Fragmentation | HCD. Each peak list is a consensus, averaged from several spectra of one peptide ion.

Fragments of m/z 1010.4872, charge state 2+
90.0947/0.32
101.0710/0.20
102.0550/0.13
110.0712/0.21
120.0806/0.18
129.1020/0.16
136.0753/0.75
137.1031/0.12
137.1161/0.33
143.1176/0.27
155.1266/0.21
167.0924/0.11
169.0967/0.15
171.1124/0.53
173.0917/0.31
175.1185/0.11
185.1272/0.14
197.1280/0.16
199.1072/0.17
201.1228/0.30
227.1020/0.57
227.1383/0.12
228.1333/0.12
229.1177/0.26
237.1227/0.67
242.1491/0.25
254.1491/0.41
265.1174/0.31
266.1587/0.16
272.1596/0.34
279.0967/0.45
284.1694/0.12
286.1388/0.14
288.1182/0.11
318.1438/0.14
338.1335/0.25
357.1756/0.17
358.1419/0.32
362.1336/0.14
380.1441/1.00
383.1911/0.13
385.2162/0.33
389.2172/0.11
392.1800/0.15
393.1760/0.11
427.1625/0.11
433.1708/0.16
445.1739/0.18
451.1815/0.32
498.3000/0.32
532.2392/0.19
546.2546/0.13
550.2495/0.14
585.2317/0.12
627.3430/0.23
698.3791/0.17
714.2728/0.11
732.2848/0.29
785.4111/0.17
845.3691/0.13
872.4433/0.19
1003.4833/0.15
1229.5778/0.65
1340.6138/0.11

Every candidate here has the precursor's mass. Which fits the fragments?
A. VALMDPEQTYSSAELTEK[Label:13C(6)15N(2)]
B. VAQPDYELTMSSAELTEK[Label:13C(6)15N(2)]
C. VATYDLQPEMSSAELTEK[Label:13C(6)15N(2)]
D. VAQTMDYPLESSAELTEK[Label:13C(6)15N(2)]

Candidate C, VATYDLQPEMSSAELTEK[Label:13C(6)15N(2)]. Match counts for b and y ions: 9 for A, 10 for B, 13 for C and 9 for D.

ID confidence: firm, 99%
Explained peaks: Imm-Q 101.0710; Imm-E 102.0550; Imm-Y 136.0753; y1-H2O 137.1161; a2 143.1176; y1 155.1266; b2 171.1124; b3-H2O 254.1491; y2-H2O 266.1587; b3 272.1596; y2 284.1694; internal SAE 288.1182; internal DLQ 357.1756; internal PEM 358.1419; internal TYD-H2O 362.1336; internal TYD 380.1441; y3 385.2162; internal YDL 392.1800; internal PEMS 445.1739; internal ATYD 451.1815; y4 498.3000; b5-H2O 532.2392; b5 550.2495; y5 627.3430; y6 698.3791; y7 785.4111; y8 872.4433; y9 1003.4833; y11 1229.5778; y12-NH3 1340.6138